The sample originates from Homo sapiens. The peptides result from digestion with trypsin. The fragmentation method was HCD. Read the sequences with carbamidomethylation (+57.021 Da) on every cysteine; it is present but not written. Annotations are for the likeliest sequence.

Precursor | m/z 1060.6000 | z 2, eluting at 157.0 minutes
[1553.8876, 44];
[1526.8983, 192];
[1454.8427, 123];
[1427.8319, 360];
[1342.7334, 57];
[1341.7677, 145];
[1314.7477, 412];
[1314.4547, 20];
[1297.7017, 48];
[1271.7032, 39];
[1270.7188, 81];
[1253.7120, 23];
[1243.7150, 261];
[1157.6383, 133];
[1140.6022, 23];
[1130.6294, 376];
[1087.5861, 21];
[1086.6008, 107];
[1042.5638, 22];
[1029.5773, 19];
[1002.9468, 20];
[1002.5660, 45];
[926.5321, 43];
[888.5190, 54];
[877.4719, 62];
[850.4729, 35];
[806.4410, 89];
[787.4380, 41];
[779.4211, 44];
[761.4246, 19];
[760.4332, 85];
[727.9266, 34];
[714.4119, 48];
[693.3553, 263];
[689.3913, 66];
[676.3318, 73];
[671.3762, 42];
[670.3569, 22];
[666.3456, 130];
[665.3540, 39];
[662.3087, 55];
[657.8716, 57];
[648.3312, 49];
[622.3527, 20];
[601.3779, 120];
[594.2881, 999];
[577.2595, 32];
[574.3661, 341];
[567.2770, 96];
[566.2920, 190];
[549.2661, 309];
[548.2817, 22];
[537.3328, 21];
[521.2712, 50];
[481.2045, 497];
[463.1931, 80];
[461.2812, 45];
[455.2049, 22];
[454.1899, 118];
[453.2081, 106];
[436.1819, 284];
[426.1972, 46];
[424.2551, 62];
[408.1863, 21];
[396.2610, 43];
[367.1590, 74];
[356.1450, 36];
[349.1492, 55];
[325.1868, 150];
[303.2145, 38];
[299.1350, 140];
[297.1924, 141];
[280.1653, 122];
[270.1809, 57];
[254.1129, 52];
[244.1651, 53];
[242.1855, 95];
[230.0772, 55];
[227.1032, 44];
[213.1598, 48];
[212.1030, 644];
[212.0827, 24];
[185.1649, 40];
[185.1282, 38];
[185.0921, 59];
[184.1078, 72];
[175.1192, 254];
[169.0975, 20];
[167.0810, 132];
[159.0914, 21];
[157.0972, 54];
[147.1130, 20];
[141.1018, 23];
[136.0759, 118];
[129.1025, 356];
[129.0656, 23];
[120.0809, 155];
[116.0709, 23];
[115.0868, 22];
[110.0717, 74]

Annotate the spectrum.
175.1192 [y1 +R] | 303.2145 [y2 +K] | 461.2812 [y4 +AS] | 574.3661 [y5 +L] | 689.3913 [y6 +D] | 760.4332 [y7 +A] | 888.5190 [y8 +K] | 1002.5660 [y9 +N] | 1130.6294 [y11 +AG] | 1243.7150 [y12 +L] | 622.3527 [y12++] | 1314.7477 [y13 +A] | 657.8716 [y13++] | 1427.8319 [y14 +I] | 714.4119 [y14++] | 1526.8983 [y15 +V] | 367.1590 [b4] | 481.2045 [b5 +N] | 594.2881 [b6 +I] | 693.3553 [b7 +V] | 806.4410 [b8 +I] | 877.4719 [b9 +A] | 671.3762 [y6-H2O] | 1042.5638 [y10-NH3] | 1297.7017 [y13-NH3] | 349.1492 [b4-H2O] | 463.1931 [b5-H2O] | 577.2595 [b6-NH3] | 676.3318 [b7-NH3] | 1342.7334 [b14-H2O] | 453.2081 [a5] | 566.2920 [a6] | 129.0656 [AG internal] | 157.0972 [SP-CO internal] | 167.0810 [SP-H2O internal] | 184.1078 [PN-CO internal] | 185.0921 [SP internal] | 185.1282 [IA internal] | 185.1649 [IV-CO internal] | 212.1030 [PN internal] | 213.1598 [IV internal] | 299.1350 [SPN internal] | 325.1868 [PNI internal] | 424.2551 [PNIV internal]

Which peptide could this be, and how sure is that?
1) [Gln->pyro-Glu]-QASPNIVIALAGNKADLASKR (prob. 99%)